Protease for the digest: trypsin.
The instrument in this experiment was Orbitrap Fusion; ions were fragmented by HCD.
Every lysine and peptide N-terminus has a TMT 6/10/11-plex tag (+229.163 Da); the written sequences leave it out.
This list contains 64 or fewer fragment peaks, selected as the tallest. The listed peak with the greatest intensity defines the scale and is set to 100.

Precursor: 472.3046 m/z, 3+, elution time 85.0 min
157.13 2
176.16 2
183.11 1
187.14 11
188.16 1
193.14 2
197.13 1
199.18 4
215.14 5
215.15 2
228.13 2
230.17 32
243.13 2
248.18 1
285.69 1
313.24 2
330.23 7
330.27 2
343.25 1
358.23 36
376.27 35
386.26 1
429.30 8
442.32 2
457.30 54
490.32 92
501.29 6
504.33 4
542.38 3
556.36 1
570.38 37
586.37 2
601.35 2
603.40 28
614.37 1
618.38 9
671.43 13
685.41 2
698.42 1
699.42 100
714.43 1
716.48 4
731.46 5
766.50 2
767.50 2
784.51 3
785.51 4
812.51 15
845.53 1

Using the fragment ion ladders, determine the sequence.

The 3+ precursor ion, m/z 472.3046, has neutral mass 1413.892 Da.

The y-ion series, read from the C-terminus, with a start of 19.018 (water plus a proton):
y1 376.27: +357.25 = K(+229.16)
y2 490.32: +114.05 = N
y3 603.40: +113.08 = L/I
y4 716.48: +113.08 = L/I
y5 845.53: +129.05 = E
Beyond the last y ion, up to the whole peptide (MH+): 569.37 = an unassigned stretch

The b series goes from the N-terminus, and its starting value is a proton (1.007):
b1 358.23: +357.22 = Q with the terminal +229.16
b2 457.30: +99.07 = V
b3 570.38: +113.08 = L/I
b4 699.42: +129.04 = E
b5 812.51: +113.09 = L/I
Step from the final b ion to the whole peptide (MH+ - H2O): 584.38 = an unassigned stretch

Match = QVLEIINK, mass (calc.) = 1413.896 Da. The masses do not tell L from I, so that choice is not read from the ladders.

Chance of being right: 0.99
Fragment ions: 376.27 [y1], 490.32 [y2], 603.40 [y3], 716.48 [y4], 845.53 [y5], 358.23 [b1], 457.30 [b2], 570.38 [b3], 699.42 [b4], 812.51 [b5], 586.37 [y3-NH3], 330.23 [a1], 429.30 [a2], 542.38 [a3], 671.43 [a4], 784.51 [a5], 215.14 [int. LE-CO], 228.13 [int. IN], 243.13 [int. LE], 230.17 [whole tag]